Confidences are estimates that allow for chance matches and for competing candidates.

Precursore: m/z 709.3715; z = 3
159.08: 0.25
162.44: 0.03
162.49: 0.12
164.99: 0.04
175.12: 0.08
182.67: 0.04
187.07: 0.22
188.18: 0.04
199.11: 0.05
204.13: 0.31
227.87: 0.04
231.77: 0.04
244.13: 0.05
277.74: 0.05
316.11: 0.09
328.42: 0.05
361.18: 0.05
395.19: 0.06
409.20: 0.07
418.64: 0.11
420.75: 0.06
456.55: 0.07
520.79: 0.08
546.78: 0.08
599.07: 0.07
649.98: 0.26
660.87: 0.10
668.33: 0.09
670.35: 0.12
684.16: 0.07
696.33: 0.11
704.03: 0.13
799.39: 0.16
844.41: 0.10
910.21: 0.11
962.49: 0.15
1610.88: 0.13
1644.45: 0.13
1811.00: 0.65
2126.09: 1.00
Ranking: {"DAESVDKVLELKEHTLDGK": 0.90}
PTMs: none | Chemical formula: C91H152N24O34 | Calculated mass: 2125.0903 Da | Share of listed intensity explained: 54% | Observed mass: 2125.093 Da
Peak identities:
y2: 204.13
y6: 670.35
y7: 799.39
y9++: 520.79
y16: 1811.00
b2: 187.07
b3: 316.11
b8: 844.41
a2: 159.08
parent: 2126.09

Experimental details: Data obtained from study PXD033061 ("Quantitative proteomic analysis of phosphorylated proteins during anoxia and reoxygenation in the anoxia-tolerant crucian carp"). Material from Carassius carassius was analysed. Experimental condition: material: brain; extract: phosphopeptides (TiO2 enrichment). The digest was prepared with trypsin. Spectrometer: Q Exactive.